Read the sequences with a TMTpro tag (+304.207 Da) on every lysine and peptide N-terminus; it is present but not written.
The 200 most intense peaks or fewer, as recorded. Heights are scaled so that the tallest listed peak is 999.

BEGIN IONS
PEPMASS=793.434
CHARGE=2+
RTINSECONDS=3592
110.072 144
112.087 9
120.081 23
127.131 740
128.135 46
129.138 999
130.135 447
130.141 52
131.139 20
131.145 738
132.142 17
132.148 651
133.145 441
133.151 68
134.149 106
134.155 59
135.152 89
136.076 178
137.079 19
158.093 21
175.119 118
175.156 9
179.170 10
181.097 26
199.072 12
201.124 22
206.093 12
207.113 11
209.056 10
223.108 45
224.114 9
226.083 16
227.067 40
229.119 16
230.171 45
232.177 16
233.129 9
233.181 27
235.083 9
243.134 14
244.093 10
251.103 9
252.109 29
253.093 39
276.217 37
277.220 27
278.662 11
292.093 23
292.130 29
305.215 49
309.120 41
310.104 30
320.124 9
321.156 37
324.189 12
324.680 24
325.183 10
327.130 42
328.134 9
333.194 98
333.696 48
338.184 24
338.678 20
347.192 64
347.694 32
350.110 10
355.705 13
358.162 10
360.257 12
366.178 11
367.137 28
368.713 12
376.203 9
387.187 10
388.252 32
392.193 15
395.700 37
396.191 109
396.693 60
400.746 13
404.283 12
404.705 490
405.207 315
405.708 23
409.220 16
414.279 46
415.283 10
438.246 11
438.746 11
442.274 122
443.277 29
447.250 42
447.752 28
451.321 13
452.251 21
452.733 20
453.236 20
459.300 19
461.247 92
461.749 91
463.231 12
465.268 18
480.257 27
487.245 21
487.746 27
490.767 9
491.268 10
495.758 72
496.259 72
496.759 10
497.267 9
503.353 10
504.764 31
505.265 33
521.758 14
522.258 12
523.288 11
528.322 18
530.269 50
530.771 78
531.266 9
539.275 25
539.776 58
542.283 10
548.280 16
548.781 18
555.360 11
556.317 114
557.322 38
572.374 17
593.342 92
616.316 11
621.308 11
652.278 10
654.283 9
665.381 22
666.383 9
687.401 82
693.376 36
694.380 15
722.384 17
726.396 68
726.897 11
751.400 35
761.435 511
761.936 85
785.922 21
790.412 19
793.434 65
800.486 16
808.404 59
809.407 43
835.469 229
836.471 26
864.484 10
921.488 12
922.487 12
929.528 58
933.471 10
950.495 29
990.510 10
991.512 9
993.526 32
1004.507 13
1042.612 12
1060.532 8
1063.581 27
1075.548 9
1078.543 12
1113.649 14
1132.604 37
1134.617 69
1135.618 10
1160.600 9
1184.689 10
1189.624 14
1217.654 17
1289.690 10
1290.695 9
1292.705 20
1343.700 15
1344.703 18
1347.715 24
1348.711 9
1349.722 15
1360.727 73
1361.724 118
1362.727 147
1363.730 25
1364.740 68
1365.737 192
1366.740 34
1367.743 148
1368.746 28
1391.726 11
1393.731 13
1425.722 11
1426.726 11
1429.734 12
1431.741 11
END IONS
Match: M[+15.9949]ALDIEIAAYR - firm
Chemical formula: C64[13C]7H117N15[15N]2O21S
Matched intensity: 55%
Measured neutral mass: 1584.853 Da
Peak assignments:
ion	m/z
y1	175.119
y2	338.184
y3	409.220
y4	480.257
y5	593.342
y6	722.384
y7	835.469
y8	950.495
y9	1063.581
y10	1134.617
b1	452.251
b2	523.288
b4	751.400
b5	864.484
b6	993.526
y1-NH3	158.093
y2-NH3	321.156
y3-NH3	392.193
y4-NH3	463.231
y8-NH3	933.471
b3-CH4SO	572.374
b4-CH4SO	687.401
b5-CH4SO	800.486
b6-CH4SO	929.528
b7-CH4SO	1042.612
b8-CH4SO	1113.649
b9-CH4SO	1184.689
b10-H2O	1393.731
precursor-CH4SO++	761.435
precursor++	793.434
Imm-R-NH3	112.087
Imm-Y	136.076
tag ion	305.215
reporter	127.131
reporter	128.135
reporter	129.138
reporter	130.135
reporter	130.141
reporter	131.139
reporter	131.145
reporter	132.142
reporter	132.148
reporter	133.145
reporter	133.151
reporter	134.149
reporter	134.155
reporter	135.152
Imm-Y isotope	137.079
precursor-CH4SO++ isotope	761.936
y7 isotope	836.471
y10 isotope	1135.618

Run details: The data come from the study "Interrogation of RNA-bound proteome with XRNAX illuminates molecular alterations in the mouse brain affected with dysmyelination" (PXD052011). Species of origin: Mus musculus. Experimental condition: material: whole brain. Proteins were cut into peptides with trypsin. These are HCD spectra acquired on Q Exactive HF-X.